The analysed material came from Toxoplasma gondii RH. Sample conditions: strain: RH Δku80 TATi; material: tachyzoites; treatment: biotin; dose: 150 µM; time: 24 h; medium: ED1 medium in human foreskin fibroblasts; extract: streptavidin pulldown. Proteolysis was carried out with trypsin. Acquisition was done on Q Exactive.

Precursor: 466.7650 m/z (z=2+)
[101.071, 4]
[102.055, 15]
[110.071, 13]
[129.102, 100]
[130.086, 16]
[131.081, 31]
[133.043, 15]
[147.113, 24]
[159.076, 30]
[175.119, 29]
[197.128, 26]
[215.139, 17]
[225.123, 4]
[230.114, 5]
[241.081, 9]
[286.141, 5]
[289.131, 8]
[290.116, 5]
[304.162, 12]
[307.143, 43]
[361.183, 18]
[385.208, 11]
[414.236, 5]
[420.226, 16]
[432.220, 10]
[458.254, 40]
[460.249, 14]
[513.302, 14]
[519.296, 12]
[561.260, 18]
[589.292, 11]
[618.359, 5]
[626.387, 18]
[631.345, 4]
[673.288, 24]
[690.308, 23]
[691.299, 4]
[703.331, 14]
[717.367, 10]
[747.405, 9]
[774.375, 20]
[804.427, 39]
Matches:
#1 KGEVVIC[Carbamidomethyl]K, 99%
Chemical formula: C40H73N11O12S | Calculated monoisotopic mass: 931.5161 Da | Mass error: -0.7 ppm | Matched intensity: 53% | Bonds covered: 7 of 7 | Source protein: Nuclease and tudor domain-containing protein (BN1205_035920, B9PNS2) | Position in protein: 751-758 | Order not fixed by the main ion series: none
Annotation:
102.055 immonium E
129.102 y1-H2O
130.086 y1-NH3
133.043 immonium C(cam)
147.113 y1
286.141 internal GEV
289.131 y2-H2O
290.116 y2-NH3
307.143 y2
385.208 internal GEVV
414.236 b4
420.226 y3
458.254 parent-NH3++
513.302 b5
519.296 y4
618.359 y5
626.387 b6
747.405 y6
804.427 y7